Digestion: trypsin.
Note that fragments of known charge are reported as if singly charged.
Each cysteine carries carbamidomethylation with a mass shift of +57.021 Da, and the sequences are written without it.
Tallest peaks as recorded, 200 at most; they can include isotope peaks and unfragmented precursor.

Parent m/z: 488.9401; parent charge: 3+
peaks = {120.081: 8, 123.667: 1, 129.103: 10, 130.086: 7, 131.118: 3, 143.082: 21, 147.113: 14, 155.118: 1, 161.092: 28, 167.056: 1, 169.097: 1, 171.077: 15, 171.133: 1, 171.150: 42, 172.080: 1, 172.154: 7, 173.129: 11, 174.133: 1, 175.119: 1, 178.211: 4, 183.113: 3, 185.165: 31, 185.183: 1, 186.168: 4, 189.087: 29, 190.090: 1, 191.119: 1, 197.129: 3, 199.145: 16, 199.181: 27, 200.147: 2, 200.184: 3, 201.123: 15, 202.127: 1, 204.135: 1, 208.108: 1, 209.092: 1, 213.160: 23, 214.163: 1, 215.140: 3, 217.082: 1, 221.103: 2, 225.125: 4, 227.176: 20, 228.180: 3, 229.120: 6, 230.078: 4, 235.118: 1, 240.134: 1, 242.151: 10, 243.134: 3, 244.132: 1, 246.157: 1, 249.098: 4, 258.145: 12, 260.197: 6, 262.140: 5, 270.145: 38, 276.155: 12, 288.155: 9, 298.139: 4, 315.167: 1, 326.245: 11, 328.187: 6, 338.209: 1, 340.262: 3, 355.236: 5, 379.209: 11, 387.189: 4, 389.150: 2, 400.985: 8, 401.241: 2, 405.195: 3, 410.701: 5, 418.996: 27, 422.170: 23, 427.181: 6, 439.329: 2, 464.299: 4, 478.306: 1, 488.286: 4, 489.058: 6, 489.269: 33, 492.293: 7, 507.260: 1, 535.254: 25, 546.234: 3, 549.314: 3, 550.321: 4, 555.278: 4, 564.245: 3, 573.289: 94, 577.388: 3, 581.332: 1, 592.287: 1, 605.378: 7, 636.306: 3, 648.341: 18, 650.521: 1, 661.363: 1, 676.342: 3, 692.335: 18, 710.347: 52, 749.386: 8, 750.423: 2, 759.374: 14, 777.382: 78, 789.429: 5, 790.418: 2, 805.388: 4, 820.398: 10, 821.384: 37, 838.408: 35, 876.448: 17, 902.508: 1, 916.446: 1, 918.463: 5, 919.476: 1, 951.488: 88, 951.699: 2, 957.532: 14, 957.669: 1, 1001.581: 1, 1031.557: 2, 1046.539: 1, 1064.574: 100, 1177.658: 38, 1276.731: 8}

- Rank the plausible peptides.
    STVILLQHPAEEK, 0.99

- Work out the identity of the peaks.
  y1-H2O at 129.103, y1-NH3 at 130.086, y1 at 147.113, a2 at 161.092, internal PA at 169.097, b2-H2O at 171.077, b2-H2O 13C at 172.080, internal TV-CO at 173.129, internal TV-CO 13C at 174.133, internal TV-H2O at 183.113, internal VI-CO at 185.165, internal VI-CO 13C at 186.168, b2 at 189.087, b2 13C at 190.090, internal IL-CO at 199.181, internal IL-CO 13C at 200.184, internal TV at 201.123, internal TV 13C at 202.127, internal VI at 213.160, internal VI 13C at 214.163, internal IL at 227.176, internal IL 13C at 228.180, internal HP at 235.118, internal LQ at 242.151, y2-H2O at 258.145, b3-H2O at 270.145, y2 at 276.155, b3 at 288.155, internal PAE at 298.139, internal VIL at 326.245, internal ILL at 340.262, internal LLQ at 355.236, internal LQH at 379.209, y3-H2O at 387.189, b4 at 401.241, y3 at 405.195, y7-H2O^2 at 410.701, internal PAEE at 427.181, internal VILL at 439.329, internal LLQH at 492.293, y5-H2O at 555.278, y5 at 573.289, y6-H2O at 692.335, y6 at 710.347, y7-H2O at 820.398, y7-NH3 at 821.384, y7 at 838.408, y8 at 951.488, y9 at 1064.574, y10 at 1177.658, y11 at 1276.731

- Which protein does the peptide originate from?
  tRNA-uridine aminocarboxypropyltransferase (LOC118274405, A0A9R0ENK0, Spodoptera frugiperda), residues 48 to 60 (not unique: other genes encoding it, 2).

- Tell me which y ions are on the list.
  y1, y2, y3, y5, y6, y7, y8, y9, y10 and y11.